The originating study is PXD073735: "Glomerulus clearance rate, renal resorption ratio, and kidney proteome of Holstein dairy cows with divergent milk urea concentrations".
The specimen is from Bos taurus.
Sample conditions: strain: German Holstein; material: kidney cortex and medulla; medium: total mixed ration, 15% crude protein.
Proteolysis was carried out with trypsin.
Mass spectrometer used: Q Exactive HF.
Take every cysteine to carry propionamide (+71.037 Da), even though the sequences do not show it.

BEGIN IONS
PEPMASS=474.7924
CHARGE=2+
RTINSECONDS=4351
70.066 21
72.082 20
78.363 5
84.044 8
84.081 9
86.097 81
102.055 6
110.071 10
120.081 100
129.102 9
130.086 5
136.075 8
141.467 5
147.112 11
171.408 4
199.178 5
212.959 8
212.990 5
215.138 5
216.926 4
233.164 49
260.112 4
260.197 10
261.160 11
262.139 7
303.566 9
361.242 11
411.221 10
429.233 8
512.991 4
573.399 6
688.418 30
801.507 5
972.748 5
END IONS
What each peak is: 72.082 immonium V, 84.081 immonium K-NH3, 86.097 immonium L/I, 120.081 immonium F, 129.102 y1-H2O, 130.086 y1-NH3, 147.112 y1, 215.138 internal-LT, 233.164 a2, 260.197 y2, 261.160 b2, 361.242 y3, 429.233 internal-DVLT, 573.399 y5, 688.418 y6, 801.507 y7
Sequence: FLDVLTIK (very strong)
Modifications: none
Chemical formula: C46H77N9O12
Error: +1.1 ppm
Share of listed intensity explained: 75%
Protein match: Nesprin-2 (SYNE2, F1MF78)
Location: 346-353
Stretches of unproven order: V4-L5